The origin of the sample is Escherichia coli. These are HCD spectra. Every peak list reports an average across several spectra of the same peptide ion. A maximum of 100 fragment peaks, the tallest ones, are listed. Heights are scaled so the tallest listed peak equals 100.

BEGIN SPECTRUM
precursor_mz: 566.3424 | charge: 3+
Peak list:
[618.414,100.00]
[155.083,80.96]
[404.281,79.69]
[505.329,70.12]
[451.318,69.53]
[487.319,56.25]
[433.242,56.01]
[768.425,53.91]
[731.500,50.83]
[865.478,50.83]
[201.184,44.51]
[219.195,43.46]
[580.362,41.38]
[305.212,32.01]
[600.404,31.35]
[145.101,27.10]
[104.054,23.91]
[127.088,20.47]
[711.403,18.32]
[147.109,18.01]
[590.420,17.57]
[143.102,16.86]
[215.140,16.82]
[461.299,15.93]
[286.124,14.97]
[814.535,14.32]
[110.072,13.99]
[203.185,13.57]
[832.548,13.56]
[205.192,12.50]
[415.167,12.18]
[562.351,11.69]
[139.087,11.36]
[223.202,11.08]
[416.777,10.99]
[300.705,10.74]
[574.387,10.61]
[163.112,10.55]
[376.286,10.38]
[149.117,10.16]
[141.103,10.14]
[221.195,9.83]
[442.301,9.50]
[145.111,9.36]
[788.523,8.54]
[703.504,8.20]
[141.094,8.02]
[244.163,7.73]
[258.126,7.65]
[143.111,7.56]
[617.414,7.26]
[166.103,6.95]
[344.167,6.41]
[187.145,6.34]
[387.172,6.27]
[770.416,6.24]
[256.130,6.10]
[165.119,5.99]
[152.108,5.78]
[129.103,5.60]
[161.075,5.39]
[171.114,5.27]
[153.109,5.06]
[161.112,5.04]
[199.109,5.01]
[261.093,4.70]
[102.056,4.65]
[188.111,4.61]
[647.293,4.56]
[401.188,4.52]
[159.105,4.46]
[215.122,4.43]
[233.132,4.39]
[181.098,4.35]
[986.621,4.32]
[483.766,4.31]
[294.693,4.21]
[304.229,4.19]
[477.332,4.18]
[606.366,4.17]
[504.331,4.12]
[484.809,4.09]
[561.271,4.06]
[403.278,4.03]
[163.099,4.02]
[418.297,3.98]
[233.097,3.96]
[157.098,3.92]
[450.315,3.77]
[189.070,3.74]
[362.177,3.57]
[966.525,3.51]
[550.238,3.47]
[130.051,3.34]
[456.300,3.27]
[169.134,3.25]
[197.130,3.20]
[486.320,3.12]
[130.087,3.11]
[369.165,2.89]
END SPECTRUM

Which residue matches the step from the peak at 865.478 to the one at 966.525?
Spacing 101.047 -> threonine (T), residue mass 101.048.

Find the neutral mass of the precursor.
The neutral mass is 1696.005 Da, from (m/z − 1.00728) × 3.

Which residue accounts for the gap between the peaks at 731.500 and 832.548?
Between the peaks lies a gap of 101.048, matching threonine (T), for which the residue mass is 101.048.

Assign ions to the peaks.
618.414 -> b3 | 155.083 -> internal PG | 404.281 -> b1 | 505.329 -> b2 | 451.318 -> y1 | 487.319 -> b2-H2O | 433.242 -> y5 2+ | 768.425 -> y4 | 731.500 -> b4 | 865.478 -> y5 | 580.362 -> y2 | 305.212 -> tag ion | 600.404 -> b3-H2O | 104.054 -> immonium M | 127.088 -> internal PG-CO | 711.403 -> y3 | 590.420 -> a3 | 215.140 -> internal TL | 286.124 -> internal PGM | 814.535 -> b5-H2O | 832.548 -> b5 | 415.167 -> internal PGME | 562.351 -> y2-H2O | 376.286 -> a1 | 703.504 -> a4 | 187.145 -> internal TL-CO | 387.172 -> internal TPGM | 256.130 -> internal TPG | 161.075 -> internal GM-CO | 171.114 -> internal TP-CO | 199.109 -> internal TP | 261.093 -> internal ME | 102.056 -> immonium E | 181.098 -> internal TP-H2O | 986.621 -> b7 | 483.766 -> y6 2+ | 477.332 -> a2 | 233.097 -> internal ME-CO | 189.070 -> internal GM | 966.525 -> y6 | 197.130 -> internal TL-H2O

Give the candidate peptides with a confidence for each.
1) (itraq8)-VTLLTPGMEK(itraq8), probability 99%

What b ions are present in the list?
b1, b2, b3, b4, b5 and b7.